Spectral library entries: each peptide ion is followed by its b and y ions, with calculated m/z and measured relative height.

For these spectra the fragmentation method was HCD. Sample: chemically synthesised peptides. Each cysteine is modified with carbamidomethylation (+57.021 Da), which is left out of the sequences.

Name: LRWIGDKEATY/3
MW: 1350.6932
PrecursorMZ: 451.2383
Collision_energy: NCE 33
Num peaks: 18
182.081 100 y(1)
228.640 4 b(3)++
270.192 37 b(2)
283.129 11 y(2)
435.253 4 b(7)++
456.272 35 b(3)
499.775 23 b(8)++
535.293 26 b(9)++
569.356 36 b(4)
585.817 5 b(10)++
611.304 6 y(5)
626.377 14 b(5)
726.330 4 y(6)
741.404 63 b(6)
783.352 14 y(7)
869.499 10 b(7)
998.542 4 b(8)
1069.579 2 b(9)

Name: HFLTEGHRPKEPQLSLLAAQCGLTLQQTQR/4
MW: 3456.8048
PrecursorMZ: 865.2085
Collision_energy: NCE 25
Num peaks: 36
175.119 15 y(1)
285.135 15 b(2)
303.178 12 y(2)
387.217 9 y(6)++
404.225 30 y(3)
532.284 46 y(4)
602.809 18 y(10)++
624.336 27 b(16)+++
660.342 97 y(5)
662.030 33 b(17)+++
666.838 12 y(11)++
666.844 12 b(11)++
685.709 42 b(18)+++
702.357 11 y(12)++
709.388 54 b(19)+++
752.075 60 b(20)+++
773.426 66 y(6)
794.417 47 y(14)++
805.418 34 b(21)+++
824.425 65 b(22)+++
862.120 25 b(23)+++
874.474 100 y(7)
895.802 44 b(24)+++
936.000 17 b(16)++
976.183 18 b(26)+++
987.558 21 y(8)
992.542 33 b(17)++
1028.060 36 b(18)++
1044.580 56 y(9)
1063.573 50 y(19)++
1063.579 50 b(19)++
1127.608 49 b(20)++
1204.610 44 y(10)
1292.676 23 b(23)++
1332.669 18 y(11)
1332.681 18 b(11)

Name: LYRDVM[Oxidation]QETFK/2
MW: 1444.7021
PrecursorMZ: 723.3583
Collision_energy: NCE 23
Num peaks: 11
147.113 75 y(1)
294.181 85 y(2)
395.229 100 y(3)
433.256 18 b(3)
576.771 57 b(9)++
650.306 12 b(10)++
794.387 40 b(6)
1013.461 20 y(8)
1051.488 71 b(8)
1152.535 76 b(9)
1299.604 77 b(10)

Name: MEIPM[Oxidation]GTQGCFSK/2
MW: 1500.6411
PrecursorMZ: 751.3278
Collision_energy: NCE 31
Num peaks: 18
147.113 3 y(1)
234.145 5 y(2)
261.090 65 b(2)
374.174 5 b(3)
381.213 2 y(3)
471.227 1 b(4)
516.218 2 y(9)++
541.244 2 y(4)
564.744 100 y(10)++
598.265 6 y(5)
621.286 8 y(11)++
726.324 4 y(6)
776.332 1 b(7)
827.372 3 y(7)
884.393 22 y(8)
1031.428 8 y(9)
1128.481 39 y(10)
1241.565 2 y(11)

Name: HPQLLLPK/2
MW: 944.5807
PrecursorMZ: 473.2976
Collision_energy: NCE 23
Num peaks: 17
147.113 2 y(1)
235.119 21 b(2)
244.166 70 y(2)
295.176 2 b(5)++
351.719 2 b(6)++
357.250 5 y(3)
363.178 1 b(3)
400.245 1 b(7)++
404.768 100 y(7)++
470.334 2 y(4)
476.262 2 b(4)
583.418 3 y(5)
589.346 11 b(5)
702.430 66 b(6)
711.476 15 y(6)
799.482 2 b(7)
808.529 64 y(7)

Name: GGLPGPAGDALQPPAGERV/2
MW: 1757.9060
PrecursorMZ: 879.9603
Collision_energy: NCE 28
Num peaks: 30
228.134 2 b(3)
274.187 2 y(2)
325.187 1 b(4)
382.208 2 b(5)
403.230 1 y(3)
460.251 3 y(4)
479.261 1 b(6)
531.289 1 y(5)
550.298 2 b(7)
607.320 1 b(8)
628.341 5 y(6)
689.360 11 y(14)++
717.870 3 y(15)++
722.347 1 b(9)
725.394 83 y(7)
766.397 100 y(16)++
793.384 1 b(10)
822.939 4 y(17)++
853.453 12 y(8)
906.468 2 b(11)
966.537 7 y(9)
1034.526 7 b(12)
1037.574 10 y(10)
1131.579 1 b(13)
1152.601 4 y(11)
1209.622 11 y(12)
1280.659 1 y(13)
1377.712 6 y(14)
1434.734 6 y(15)
1531.786 4 y(16)

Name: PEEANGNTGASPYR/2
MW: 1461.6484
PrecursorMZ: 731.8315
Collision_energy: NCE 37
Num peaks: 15
175.119 43 y(1)
227.103 100 b(2)
356.145 70 b(3)
427.182 36 b(4)
435.235 28 y(3)
522.267 30 y(4)
541.225 13 b(5)
650.326 39 y(6)
751.373 33 y(7)
865.416 22 y(8)
922.438 46 y(9)
1036.481 51 y(10)
1107.518 48 y(11)
1236.560 48 y(12)
1365.603 40 y(13)

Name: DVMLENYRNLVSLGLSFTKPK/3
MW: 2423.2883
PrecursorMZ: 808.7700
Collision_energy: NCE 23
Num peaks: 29
147.113 27 y(1)
215.103 30 b(2)
244.166 26 y(2)
346.143 33 b(3)
459.227 19 b(4)
539.319 43 y(10)++
568.264 37 b(9)++
620.377 25 y(5)
624.806 64 b(10)++
674.340 44 b(11)++
707.409 56 y(6)
717.856 31 b(12)++
774.398 20 b(13)++
802.909 16 b(14)++
820.493 30 y(7)
877.514 100 y(8)
902.967 15 b(16)++
919.020 33 y(16)++
983.541 68 y(17)++
990.598 19 y(9)
1021.477 20 b(8)
1040.083 46 y(18)++
1077.630 91 y(10)
1105.604 49 y(19)++
1135.520 19 b(9)
1176.699 32 y(11)
1248.604 31 b(10)
1347.673 15 b(11)
1434.705 20 b(12)